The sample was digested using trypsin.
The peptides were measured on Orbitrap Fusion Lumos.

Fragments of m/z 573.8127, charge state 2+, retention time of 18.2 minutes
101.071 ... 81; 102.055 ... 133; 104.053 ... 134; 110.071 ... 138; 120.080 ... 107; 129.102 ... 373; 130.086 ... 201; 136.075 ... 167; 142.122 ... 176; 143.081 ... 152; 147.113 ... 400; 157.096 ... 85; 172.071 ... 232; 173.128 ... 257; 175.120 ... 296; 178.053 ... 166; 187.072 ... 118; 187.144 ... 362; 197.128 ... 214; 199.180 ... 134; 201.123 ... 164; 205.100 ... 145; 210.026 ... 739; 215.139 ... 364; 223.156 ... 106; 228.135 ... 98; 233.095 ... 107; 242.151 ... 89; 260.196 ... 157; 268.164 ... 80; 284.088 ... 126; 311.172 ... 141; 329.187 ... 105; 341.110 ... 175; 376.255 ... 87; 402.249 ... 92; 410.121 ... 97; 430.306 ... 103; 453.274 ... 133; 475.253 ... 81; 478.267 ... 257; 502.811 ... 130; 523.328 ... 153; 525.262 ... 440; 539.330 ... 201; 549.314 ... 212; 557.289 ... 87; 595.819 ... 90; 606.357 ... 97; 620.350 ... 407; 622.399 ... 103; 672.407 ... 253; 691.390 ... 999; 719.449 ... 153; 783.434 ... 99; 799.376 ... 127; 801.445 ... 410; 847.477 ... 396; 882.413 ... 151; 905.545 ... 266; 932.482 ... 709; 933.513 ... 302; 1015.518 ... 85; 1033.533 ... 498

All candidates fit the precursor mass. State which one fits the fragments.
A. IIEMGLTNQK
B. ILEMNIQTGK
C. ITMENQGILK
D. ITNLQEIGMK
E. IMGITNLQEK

Option C.

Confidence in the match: 99%
Fragment matches: Q immonium 101.071 | E immonium 102.055 | M immonium 104.053 | y1-H2O+ 129.102 | y1-NH3+ 130.086 | y1+ 147.113 | a2+ 187.144 | b2-H2O+ 197.128 | b2+ 215.139 | y2+ 260.196 | y4+ 430.306 | y6+ 672.407 | y7-H2O+ 783.434 | y7+ 801.445 | y8+ 932.482 | y9-H2O+ 1015.518 | y9+ 1033.533
Probably mixed in: AAVSVLKPFSK, 2+, precursor 573.85. Ions: b2+ 143.081 | b3+ 242.151 | y4+ 478.267 | y5+ 606.357 | y6+ 719.449 | y8+ 905.545